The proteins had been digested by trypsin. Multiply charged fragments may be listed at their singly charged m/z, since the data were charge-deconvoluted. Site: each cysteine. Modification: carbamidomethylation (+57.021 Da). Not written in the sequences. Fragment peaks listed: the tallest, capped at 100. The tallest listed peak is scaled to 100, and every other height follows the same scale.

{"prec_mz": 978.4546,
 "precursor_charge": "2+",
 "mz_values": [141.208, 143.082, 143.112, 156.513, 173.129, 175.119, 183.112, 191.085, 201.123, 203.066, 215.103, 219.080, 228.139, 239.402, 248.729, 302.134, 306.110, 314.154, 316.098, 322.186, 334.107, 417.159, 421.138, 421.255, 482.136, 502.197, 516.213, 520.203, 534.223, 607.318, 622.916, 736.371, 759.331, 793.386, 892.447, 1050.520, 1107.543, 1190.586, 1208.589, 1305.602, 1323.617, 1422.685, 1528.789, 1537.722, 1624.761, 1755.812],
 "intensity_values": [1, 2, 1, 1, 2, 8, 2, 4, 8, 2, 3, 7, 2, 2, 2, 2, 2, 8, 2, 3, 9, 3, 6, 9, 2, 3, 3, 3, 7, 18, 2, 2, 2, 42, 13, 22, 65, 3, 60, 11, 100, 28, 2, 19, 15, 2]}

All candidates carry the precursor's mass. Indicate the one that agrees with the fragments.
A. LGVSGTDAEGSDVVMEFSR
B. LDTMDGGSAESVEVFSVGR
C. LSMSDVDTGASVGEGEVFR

The answer is C, LSMSDVDTGASVGEGEVFR.

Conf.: very high, 99%
Identified fragments: y1 (175.12), y2 (322.19), y3 (421.26), y5 (607.32), y7 (793.39), y8 (892.45), y10 (1050.52), y11 (1107.54), y12 (1208.59), y13 (1323.62), y14 (1422.69), y15 (1537.72), b2 (201.12), b5 (534.22), y12-H2O (1190.59), y13-H2O (1305.60), b2-H2O (183.11), b3-H2O (314.15), b5-H2O (516.21), a2 (173.13), internal-SM-CO (191.09), internal-SD (203.07), internal-DV (215.10), internal-SM (219.08), internal-SDV (302.13), internal-SMS (306.11), internal-MSD-H2O (316.10), internal-MSD (334.11), internal-SDVD (417.16), internal-SMSD (421.14)